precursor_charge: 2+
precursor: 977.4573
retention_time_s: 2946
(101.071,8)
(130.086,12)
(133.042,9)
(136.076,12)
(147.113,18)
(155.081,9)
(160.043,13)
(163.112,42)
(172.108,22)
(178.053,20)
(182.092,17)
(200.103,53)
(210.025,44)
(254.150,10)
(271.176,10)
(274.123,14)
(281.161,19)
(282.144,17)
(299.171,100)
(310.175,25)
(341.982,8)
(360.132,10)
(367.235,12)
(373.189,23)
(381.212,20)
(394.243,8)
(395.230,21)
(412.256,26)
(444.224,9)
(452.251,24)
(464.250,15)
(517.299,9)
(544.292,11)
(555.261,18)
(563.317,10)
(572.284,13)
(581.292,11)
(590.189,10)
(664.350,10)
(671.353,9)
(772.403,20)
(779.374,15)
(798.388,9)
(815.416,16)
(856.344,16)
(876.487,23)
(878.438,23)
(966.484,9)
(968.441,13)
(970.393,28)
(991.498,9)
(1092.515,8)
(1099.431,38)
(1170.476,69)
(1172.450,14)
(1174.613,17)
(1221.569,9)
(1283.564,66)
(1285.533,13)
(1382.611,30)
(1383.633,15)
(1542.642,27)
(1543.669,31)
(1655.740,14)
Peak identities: [(147.11, "y1+ +K"), (310.18, "y2+ +Y"), (381.21, "y3+ +A"), (452.25, "y4+ +A"), (581.29, "y5+ +E"), (856.34, "y7+ +C(cam)D"), (970.39, "y8+ +N"), (1099.43, "y9+ +E"), (1170.48, "y10+ +A"), (1283.56, "y11+ +L"), (1382.61, "y12+ +V"), (1542.64, "y13+ +C(cam)"), (1655.74, "y14+ +L"), (200.10, "b2+ +QA"), (299.17, "b3+ +V"), (412.26, "b4+ +L"), (572.28, "b5+ +C(cam)"), (671.35, "b6+ +V"), (130.09, "y1-NH3+"), (182.09, "b2-H2O+"), (281.16, "b3-H2O+"), (282.14, "b3-NH3+"), (394.24, "b4-H2O+"), (395.23, "b4-NH3+"), (555.26, "b5-NH3+"), (101.07, "a1+"), (172.11, "a2+"), (271.18, "a3+"), (544.29, "a5+"), (968.44, "p-H2O++"), (274.12, "int(LC(cam))"), (373.19, "int(VLC(cam))"), (444.22, "int(AVLC(cam))"), (133.04, "Imm-C(cam)"), (136.08, "Imm-Y")]
Sequence: QAVLC(cam)VLAENC(cam)DEAAYK
Confidence in the match: near certain
Calculated monoisotopic mass: 1952.8972 Da
Error: +1.5 ppm
Bond coverage: 14 of 16
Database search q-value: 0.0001

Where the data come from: Proteolytic enzyme: trypsin. Peptides were fragmented with HCD and the spectra were recorded on Q Exactive.